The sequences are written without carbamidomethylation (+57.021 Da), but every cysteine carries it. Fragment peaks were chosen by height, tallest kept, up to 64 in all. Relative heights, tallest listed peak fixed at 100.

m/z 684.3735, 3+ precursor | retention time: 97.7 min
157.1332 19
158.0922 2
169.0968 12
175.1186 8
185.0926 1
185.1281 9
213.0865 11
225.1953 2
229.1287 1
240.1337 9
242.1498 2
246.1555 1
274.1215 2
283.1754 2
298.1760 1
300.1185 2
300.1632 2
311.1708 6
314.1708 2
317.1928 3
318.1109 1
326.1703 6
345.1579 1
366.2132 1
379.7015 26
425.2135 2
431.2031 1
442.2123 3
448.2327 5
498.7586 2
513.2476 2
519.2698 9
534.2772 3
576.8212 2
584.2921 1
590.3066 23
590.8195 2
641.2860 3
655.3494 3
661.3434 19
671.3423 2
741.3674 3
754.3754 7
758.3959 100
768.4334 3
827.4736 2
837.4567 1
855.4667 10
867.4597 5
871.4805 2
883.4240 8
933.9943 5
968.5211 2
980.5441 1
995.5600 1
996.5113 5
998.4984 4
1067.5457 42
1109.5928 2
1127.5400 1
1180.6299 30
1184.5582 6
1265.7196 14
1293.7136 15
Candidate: AIEANRLSPDLIPAAAMAAR
Match confidence: almost certain
PTMs: none | Calculated mass: 2050.0993 Da | Precursor error: -0.3 ppm | Backbone bonds with an ion: 15 of 19 | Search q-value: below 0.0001 | Taxon: Ruegeria pomeroyi | Neutral mass: 2050.099 Da | Residues the ladder does not order: A1-I2, A4-R6, P9-D10
Ions assigned:
- a2, 157.13
- y1-NH3, 158.09
- PA internal, 169.10
- y1, 175.12
- SP internal, 185.09
- b2, 185.13
- PD internal, 213.09
- y2-NH3, 229.13
- PAA internal, 240.13
- y2, 246.16
- AAM internal, 274.12
- LSP internal, 298.18
- SPD internal, 300.12
- y3-NH3, 300.16
- PAAA internal, 311.17
- b3, 314.17
- y3, 317.19
- PDL internal, 326.17
- AAAM internal, 345.16
- y8^2, 379.70
- y4-NH3, 431.20
- PAAAM internal, 442.21
- y4, 448.23
- PAAAMA internal, 513.25
- y5, 519.27
- b10^2, 534.28
- y6, 590.31
- b11^2, 590.82
- b6, 655.35
- y7, 661.34
- y8-NH3, 741.37
- y8, 758.40
- b7, 768.43
- a8, 827.47
- b8-H2O, 837.46
- b8, 855.47
- y9, 871.48
- y18^2, 933.99
- b10, 1067.55
- b11, 1180.63
- a12, 1265.72
- b12, 1293.71

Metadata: The study's record names Alteromonas macleodii and Ruegeria pomeroyi DSS-3. Conditions of this sample: strain: DSS-3; material: cells; medium: glucose + acetate. Digestion: trypsin. Acquisition instrument: Orbitrap Fusion.